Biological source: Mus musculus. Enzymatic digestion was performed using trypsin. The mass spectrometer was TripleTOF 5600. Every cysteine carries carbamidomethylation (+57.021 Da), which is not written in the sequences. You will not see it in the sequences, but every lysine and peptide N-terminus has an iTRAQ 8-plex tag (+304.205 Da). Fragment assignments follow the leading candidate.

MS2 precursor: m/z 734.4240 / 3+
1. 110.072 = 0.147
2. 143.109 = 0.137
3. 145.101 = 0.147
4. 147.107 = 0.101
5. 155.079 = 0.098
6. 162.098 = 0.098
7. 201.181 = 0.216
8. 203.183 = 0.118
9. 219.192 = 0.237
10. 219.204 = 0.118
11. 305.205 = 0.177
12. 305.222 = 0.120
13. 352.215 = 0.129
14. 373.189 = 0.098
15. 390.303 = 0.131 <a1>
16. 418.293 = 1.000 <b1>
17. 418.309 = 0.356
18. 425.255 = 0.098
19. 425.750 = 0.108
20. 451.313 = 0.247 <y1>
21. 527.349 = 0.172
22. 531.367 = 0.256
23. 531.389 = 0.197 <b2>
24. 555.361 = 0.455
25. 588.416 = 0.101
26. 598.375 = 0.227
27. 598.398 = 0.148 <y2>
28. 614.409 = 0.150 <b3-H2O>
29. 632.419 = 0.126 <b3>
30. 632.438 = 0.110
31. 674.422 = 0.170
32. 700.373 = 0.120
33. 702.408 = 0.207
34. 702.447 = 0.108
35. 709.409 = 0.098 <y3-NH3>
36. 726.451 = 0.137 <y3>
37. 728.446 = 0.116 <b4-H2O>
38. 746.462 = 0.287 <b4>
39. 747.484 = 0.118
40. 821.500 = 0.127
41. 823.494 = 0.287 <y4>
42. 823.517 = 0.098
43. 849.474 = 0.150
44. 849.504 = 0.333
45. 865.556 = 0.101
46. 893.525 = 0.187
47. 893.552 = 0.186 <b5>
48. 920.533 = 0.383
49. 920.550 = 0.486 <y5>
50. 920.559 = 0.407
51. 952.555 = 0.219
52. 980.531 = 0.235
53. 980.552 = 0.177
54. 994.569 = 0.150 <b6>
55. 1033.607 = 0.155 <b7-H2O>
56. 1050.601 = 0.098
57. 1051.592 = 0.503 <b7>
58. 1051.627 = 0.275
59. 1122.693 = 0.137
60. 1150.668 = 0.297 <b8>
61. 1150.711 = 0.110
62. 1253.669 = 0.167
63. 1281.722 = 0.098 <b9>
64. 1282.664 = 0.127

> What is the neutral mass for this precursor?
2200.250 Da. Working: subtract the proton mass 1.00728 from the m/z, then multiply by 3.

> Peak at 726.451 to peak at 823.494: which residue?
With a residue mass of 97.053, proline (P) matches the gap of 97.043.

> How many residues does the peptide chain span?
A total of 14 residues.

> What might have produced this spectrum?
ILTNFTGVMPPQFK
Chance of being right: 0.99

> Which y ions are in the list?
y1, y2, y3, y4 and y5.

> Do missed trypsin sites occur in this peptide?
None present.

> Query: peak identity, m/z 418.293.
At m/z 418.293 the ion is b1, which denotes the first residue (I), charge 1+.

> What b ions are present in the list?
b1, b2, b3, b4, b5, b6, b7, b8 and b9.